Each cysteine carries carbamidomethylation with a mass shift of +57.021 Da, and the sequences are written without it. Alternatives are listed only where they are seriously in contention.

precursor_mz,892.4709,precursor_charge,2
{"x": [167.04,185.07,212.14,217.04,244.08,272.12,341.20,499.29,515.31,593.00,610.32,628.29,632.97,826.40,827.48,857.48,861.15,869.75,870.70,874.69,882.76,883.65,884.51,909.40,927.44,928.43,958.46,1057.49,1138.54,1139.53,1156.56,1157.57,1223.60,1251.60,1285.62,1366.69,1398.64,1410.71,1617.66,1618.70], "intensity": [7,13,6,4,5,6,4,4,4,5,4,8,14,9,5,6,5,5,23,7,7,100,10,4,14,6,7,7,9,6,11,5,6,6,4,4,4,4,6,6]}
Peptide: R(+10.01)GFQEVVTPNIFNSR(+10.01)
Confidence in the match: high
PTMs: a heavy SILAC label on R1 and a heavy SILAC label on R15
Formula: C66[13C]12H122N16[15N]8O23
Monoisotopic mass: 1782.9280 Da
Precursor mass error: -0.4 ppm
Matched intensity: 71%
Organism: Homo sapiens
Precursor neutral mass: 1782.927 Da
Fragment matches:
167.04  y1-18
185.07  y1
272.12  y2
499.29  b4
515.31  y4-18
610.32  b5-18
628.29  b5
826.40  b7
827.48  b7 isotope
857.48  y7
883.65  precursor-18(2+)
909.40  b8-18
927.44  b8
928.43  b8 isotope
958.46  y8
1057.49  y9
1138.54  b10
1156.56  y10
1157.57  y10 isotope
1223.60  a11
1251.60  b11
1285.62  y11
1398.64  b12
1617.66  y14
1618.70  y14 isotope

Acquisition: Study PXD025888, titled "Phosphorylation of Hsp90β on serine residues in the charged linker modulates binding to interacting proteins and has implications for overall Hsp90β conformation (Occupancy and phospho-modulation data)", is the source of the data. organism=Homo sapiens. Instrument | Orbitrap Fusion. Fragment masses are of low resolution, good to about 0.5 m/z.